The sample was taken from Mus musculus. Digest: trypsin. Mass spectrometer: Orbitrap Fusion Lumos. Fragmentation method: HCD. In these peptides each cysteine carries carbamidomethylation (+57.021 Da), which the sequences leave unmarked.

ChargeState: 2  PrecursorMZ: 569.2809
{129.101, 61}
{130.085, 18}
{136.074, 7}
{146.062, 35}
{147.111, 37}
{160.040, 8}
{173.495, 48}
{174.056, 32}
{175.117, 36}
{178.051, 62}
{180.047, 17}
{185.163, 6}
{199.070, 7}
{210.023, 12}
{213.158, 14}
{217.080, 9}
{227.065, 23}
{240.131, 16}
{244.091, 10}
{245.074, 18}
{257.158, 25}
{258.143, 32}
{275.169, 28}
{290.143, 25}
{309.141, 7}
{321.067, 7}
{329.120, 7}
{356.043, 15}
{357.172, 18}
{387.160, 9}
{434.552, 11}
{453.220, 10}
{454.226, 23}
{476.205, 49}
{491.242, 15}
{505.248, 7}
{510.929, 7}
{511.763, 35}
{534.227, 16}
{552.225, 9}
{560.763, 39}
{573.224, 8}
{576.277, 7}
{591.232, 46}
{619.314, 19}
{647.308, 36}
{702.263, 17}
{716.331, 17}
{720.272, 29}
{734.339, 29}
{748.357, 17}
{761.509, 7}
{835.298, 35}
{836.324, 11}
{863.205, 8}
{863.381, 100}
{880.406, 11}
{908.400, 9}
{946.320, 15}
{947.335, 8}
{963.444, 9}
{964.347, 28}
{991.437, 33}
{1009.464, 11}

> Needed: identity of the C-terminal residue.
The residue is lysine (K).

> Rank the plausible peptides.
- DRDFISEQK	99%

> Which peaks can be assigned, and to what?
147.11 y1, 275.17 y2, 491.24 y4, 511.76 y8 2+, 387.16 b3, 534.23 b4, 647.31 b5, 734.34 b6, 863.38 b7, 991.44 b8, 129.10 y1-H2O, 130.09 y1-NH3, 257.16 y2-H2O, 258.14 y2-NH3, 716.33 b6-H2O, 619.31 a5, 963.44 a8, 560.76 precursor-NH3 2+

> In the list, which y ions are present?
y1, y2, y4 and y8.